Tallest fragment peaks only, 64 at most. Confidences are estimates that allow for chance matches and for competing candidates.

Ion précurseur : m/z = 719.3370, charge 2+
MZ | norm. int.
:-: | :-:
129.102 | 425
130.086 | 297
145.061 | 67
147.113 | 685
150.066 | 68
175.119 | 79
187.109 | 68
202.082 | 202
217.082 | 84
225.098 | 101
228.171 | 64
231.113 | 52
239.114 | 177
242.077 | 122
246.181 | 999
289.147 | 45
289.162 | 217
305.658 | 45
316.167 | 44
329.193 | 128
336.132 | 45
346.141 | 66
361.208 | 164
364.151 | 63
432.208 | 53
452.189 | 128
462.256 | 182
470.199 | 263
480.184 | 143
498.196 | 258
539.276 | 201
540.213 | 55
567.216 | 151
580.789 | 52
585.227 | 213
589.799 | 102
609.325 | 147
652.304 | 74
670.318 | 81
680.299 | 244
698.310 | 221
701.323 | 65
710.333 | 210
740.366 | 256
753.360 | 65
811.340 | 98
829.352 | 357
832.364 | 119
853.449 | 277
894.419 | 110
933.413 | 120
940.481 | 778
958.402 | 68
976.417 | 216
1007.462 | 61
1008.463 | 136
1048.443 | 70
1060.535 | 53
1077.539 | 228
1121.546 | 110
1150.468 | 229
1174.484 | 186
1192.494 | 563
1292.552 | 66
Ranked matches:
- GSDTHSLMFTDVK, 0.99
Modifications: none
Explained intensity: 78%
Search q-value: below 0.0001
Residues whose order the peaks leave open: G1-S2
Assignments: {"129.102": "y(1)-H2O", "130.086": "y(1)-NH3", "145.061": "b(2)", "147.113": "y(1)", "217.082": "DT internal", "225.098": "HS internal", "228.171": "y(2)-H2O", "239.114": "TH internal", "242.077": "b(3)-H2O", "246.181": "y(2)", "346.141": "FTD-H2O internal", "361.208": "y(3)", "364.151": "FTD internal", "462.256": "y(4)", "470.199": "a(5)", "480.184": "b(5)-H2O", "498.196": "b(5)", "539.276": "y(9)^2+", "567.216": "b(6)-H2O", "580.789": "y(10)-H2O^2+", "585.227": "b(6)", "589.799": "y(10)^2+", "609.325": "y(5)", "670.318": "a(7)", "680.299": "b(7)-H2O", "698.310": "b(7)", "710.333": "precursor-H2O^2+", "740.366": "y(6)", "811.340": "b(8)-H2O", "829.352": "b(8)", "853.449": "y(7)", "940.481": "y(8)", "958.402": "b(9)-H2O", "976.417": "b(9)", "1077.539": "y(9)", "1174.484": "b(11)-H2O", "1192.494": "b(11)"}

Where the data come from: The specimen is from Flavobacterium johnsoniae UW101. Sample details: strain: UW101; extract: SDS-PAGE gel bands, trypsin digest. The protease used was trypsin. Instrument for these spectra: Orbitrap Fusion Lumos.